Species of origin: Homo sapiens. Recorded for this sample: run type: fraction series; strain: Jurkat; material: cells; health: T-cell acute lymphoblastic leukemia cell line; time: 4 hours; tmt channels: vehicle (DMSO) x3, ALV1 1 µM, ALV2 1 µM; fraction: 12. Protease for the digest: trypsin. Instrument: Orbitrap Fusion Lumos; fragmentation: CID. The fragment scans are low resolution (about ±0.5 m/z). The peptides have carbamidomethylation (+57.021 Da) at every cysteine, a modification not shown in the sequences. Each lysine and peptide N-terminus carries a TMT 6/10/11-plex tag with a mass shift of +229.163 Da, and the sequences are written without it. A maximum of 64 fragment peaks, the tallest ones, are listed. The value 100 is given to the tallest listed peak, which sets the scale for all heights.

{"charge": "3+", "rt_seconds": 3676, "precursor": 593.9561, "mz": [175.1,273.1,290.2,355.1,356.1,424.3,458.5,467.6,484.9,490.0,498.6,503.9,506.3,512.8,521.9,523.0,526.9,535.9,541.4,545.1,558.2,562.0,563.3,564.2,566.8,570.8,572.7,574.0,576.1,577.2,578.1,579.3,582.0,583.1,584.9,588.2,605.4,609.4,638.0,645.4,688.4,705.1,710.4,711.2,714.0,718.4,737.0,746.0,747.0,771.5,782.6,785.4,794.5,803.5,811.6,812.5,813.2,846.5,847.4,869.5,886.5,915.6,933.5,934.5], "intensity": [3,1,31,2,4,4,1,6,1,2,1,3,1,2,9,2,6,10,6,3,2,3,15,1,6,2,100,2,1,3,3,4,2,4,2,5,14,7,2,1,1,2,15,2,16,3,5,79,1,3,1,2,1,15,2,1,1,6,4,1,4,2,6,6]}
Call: LM[Oxidation]DLQSHFGTDDR (prob. 0.99)
Formula: C72[13C]4H119N20[15N]O26S
Mass error: +0.2 ppm
Matched intensity: 48%
Bond coverage: 9 of 12
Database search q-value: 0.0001
Protein match: Nucleolar protein 8 (NOL8, Q76FK4)
Residues whose order the peaks leave open: L1-D3, T10-D11
Explained peaks:
175.1	y1
290.2	y2
424.3	y7^2
526.9	b7-H2O^2
535.9	b7^2
563.3	y5
564.2	y5 M+1
605.4	b3
609.4	b8^2
638.0	b9^2
710.4	y6
711.2	y6 M+1
718.4	b4
746.0	b11^2
803.5	b12^2
846.5	b5
933.5	b6